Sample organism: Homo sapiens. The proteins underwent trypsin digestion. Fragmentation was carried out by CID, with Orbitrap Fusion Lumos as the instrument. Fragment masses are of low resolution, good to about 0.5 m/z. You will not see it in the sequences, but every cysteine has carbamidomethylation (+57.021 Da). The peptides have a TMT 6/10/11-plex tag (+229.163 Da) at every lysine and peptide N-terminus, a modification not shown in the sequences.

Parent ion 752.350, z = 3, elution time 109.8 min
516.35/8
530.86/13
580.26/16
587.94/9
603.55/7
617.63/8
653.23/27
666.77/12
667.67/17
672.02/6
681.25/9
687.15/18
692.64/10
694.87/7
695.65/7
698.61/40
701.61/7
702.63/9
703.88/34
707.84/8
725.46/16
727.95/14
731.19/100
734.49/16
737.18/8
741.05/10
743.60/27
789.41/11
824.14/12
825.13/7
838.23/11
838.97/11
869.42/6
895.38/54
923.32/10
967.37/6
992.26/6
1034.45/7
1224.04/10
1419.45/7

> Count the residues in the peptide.
16 residues in total.

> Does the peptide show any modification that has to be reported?
Yes (phosphorylation on S1 and oxidation on M13).

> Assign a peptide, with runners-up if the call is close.
S[Phospho]LINMVLDHVEDM[Oxidation]EER
Confidence in the match: 99%

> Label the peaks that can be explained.
m/z 580.26: y4
m/z 824.14: y6
m/z 923.32: y7
m/z 530.86: y8++
m/z 737.18: b4
m/z 666.77: b9++
m/z 838.23: b12++
m/z 869.42: b6-H3PO4
m/z 617.63: b9-H3PO4++
m/z 667.67: b10-H3PO4++
m/z 789.41: b12-H3PO4++
m/z 992.26: b15-H3PO4++
m/z 825.13: y6 isotope

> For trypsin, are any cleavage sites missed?
None were missed.

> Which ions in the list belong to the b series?
b4, b9 and b12.

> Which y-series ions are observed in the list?
y4, y6, y7 and y8.

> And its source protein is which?
DNA excision repair protein ERCC-6-like (ERCC6L, Q2NKX8), residues 1098 to 1113.